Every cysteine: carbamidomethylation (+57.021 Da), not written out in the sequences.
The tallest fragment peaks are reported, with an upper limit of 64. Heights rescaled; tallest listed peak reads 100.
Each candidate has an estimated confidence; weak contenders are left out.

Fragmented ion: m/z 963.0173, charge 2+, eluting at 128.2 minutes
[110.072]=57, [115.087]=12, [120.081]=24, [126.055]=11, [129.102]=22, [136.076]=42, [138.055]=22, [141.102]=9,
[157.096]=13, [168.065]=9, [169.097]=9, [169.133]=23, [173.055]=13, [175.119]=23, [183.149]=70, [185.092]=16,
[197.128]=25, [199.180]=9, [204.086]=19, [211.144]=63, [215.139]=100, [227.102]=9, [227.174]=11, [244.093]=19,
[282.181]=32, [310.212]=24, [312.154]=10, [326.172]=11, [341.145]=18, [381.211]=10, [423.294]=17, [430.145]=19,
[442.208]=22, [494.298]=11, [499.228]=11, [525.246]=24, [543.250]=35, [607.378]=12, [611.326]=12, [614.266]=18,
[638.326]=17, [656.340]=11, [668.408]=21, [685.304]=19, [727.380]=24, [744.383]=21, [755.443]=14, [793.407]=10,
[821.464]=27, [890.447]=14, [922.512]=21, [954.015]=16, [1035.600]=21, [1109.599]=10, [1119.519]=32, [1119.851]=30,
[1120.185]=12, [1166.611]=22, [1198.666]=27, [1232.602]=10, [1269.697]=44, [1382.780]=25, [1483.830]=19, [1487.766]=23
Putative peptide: [+27.9949]-IYHTIAYLTPLPQPNR
Posterior probability: 0.80
Other contenders: none of these (0.20)
Precursor neutral mass: 1924.020 Da
Annotated peaks:
175.119,y1 +R
611.326,y5
821.464,y7 +PL
922.512,y8 +T
1035.600,y9 +L
1198.666,y10 +Y
1269.697,y11 +A
1382.780,y12 +I
1483.830,y13 +T
442.208,b3 +[+27.9949]-IYH
656.340,b5 +TI
727.380,b6 +A
890.447,b7 +Y
525.246,b4-H2O
638.326,b5-H2O
954.015,p-H2O^2
110.072,H immonium
136.076,Y immonium

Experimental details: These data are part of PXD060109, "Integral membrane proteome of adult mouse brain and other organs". This sample is of Mus musculus origin. Experimental condition: genotype: wild type; material: lung; extract: integral membrane fraction (carbonate-extracted); time: adult. Cleavage enzyme: trypsin.